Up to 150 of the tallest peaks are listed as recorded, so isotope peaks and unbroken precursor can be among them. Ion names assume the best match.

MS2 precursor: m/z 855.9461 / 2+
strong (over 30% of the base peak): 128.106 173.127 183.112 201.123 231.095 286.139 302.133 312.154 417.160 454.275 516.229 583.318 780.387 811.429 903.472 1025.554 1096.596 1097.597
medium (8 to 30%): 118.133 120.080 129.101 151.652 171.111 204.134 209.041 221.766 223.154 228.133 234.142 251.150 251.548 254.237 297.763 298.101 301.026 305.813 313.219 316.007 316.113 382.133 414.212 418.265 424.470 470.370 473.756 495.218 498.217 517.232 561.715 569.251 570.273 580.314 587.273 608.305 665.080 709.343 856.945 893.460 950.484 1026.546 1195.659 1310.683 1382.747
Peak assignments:
| m/z | ion |
|---|---|
| 204.13 | y2 |
| 454.28 | y4 |
| 583.32 | y5 |
| 811.43 | y7 |
| 1025.55 | y9 |
| 1096.60 | y10 |
| 1195.66 | y11 |
| 1310.68 | y12 |
| 201.12 | b2 |
| 516.23 | b5 |
| 129.10 | y1-H2O |
| 183.11 | b2-H2O |
| 312.15 | b3-H2O |
| 498.22 | b5-H2O |
| 173.13 | a2 |
| 286.14 | int(ADV) |
| 298.10 | int(EAD-H2O) |
| 302.13 | int(TEA) |
| 316.11 | int(EAD) |
| 382.13 | int(DEH) |
| 417.16 | int(TEAD) |
| 495.22 | int(LDEH) |
| 517.23 | b5 isotope |
| 1097.60 | y10 isotope |
Best hit: VTEADVATILDEHIGK 0.99
Chemical formula: C74H123N19O27; Theoretical neutral mass: 1709.8836 Da; Precursor mass error: -3.5 ppm; Measured neutral mass: 1709.878 Da; Stretches of unproven order: V1-T2, E3-A4, T8-I9, L10-D11, H13-I14, G15-K16

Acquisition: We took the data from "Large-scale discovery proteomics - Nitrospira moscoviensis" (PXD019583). Sample source (organism): Nitrospira moscoviensis. The sample: run type: fraction series; strain: M-1; genome: NZ_CP011801.1; material: cells; medium: NOB mineral salts medium with nitrite; setting: membrane bioreactor, steady state; extract: soluble protein fraction, high pH reversed-phase fractionated; fraction: high pH fraction 4. The protein sample was treated with trypsin for digestion. MS/MS acquired on Q Exactive.